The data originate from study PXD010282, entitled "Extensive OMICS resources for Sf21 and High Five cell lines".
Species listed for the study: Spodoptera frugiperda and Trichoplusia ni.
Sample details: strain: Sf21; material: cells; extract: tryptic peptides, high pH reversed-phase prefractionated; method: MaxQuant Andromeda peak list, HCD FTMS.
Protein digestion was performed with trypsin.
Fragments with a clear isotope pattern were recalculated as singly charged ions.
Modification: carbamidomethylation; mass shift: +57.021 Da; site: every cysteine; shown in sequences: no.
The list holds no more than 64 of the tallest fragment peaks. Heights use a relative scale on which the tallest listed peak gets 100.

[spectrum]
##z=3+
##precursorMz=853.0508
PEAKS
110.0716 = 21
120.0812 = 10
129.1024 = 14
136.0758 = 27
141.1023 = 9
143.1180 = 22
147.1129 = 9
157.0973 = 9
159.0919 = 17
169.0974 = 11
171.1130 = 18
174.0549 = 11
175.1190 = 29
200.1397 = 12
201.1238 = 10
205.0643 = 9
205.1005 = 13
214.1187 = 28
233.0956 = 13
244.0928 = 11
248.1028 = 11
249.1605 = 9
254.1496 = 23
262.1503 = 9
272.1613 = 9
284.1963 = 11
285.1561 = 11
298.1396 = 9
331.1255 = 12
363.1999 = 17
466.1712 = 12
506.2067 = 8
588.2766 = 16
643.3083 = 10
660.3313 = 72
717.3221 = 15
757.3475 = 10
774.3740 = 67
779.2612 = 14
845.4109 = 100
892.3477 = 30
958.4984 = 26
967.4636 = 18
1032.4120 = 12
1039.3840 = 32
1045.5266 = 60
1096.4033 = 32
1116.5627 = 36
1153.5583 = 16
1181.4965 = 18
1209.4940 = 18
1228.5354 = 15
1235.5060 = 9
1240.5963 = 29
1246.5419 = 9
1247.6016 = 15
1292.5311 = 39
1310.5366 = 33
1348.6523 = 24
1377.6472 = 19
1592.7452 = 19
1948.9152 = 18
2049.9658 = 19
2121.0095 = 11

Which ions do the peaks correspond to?
110.0716 (Imm-H), 136.0758 (Imm-Y), 141.1023 (internal-PA-CO), 143.1180 (internal-GI-CO), 169.0974 (internal-PA), 171.1130 (internal-GI), 175.1190 (y1), 201.1238 (internal-SL), 205.0643 (internal-M[Oxidation]G), 205.1005 (internal-TM-CO), 233.0956 (internal-TM), 254.1496 (internal-GIT-H2O), 262.1503 (y2), 272.1613 (internal-GIT), 298.1396 (internal-PAE), 363.1999 (y3), 643.3083 (y6-NH3), 660.3313 (y6), 757.3475 (y7-NH3), 774.3740 (y7), 779.2612 (b6), 845.4109 (y8), 892.3477 (b7), 958.4984 (y9), 1032.4120 (b9-CH4SO), 1039.3840 (b8), 1045.5266 (y10), 1096.4033 (b9), 1116.5627 (y11), 1181.4965 (a10), 1209.4940 (b10), 1246.5419 (b11-CH4SO), 1247.6016 (y12), 1292.5311 (b11-H2O), 1310.5366 (b11), 1348.6523 (y13)

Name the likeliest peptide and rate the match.
SEHDM[Oxidation]YLM[Oxidation]GITMASLANPAETSR
Certainty: 99%

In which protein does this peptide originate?
SFRICE_008617 (SFRICE_008617, A0A2H1V145, Spodoptera frugiperda), residues 200 to 222; number of other genes with the same peptide: 1.

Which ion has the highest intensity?
The peak at m/z 845.4109 is assigned to y8, which represents the last 8 residues (ANPAETSR), charge 1+.